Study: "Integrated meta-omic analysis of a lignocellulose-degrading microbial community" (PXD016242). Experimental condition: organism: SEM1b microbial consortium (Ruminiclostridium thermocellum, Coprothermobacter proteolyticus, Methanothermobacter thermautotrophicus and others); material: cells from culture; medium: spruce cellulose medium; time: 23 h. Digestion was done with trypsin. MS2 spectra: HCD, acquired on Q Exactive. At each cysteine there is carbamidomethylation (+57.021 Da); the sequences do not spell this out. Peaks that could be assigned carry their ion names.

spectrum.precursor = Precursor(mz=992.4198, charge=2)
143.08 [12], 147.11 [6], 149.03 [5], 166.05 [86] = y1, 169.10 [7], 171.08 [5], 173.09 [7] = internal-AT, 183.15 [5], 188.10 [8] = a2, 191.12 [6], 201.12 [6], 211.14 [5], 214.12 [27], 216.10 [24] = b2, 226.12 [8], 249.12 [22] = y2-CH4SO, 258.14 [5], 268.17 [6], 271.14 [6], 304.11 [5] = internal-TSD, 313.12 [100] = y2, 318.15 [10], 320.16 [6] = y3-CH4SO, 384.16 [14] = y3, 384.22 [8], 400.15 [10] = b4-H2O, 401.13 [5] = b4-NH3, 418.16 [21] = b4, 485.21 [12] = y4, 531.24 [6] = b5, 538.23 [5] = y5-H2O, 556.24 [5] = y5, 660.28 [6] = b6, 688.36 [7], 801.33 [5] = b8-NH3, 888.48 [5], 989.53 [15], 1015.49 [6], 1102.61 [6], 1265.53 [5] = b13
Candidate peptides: {"NTSDIESAFGDGAYATAFM(+15.99)": 0.99}
Mods: oxidation on M19
Elemental formula: C85H122N20O33S
Calculated mass: 1982.8204 Da
Bonds covered: 10 of 18
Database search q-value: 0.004
Organism: Acetivibrio thermocellus
Termini: one end was not made by the enzyme
Order taken from the database: N1-T2, S3-D4, S7-A13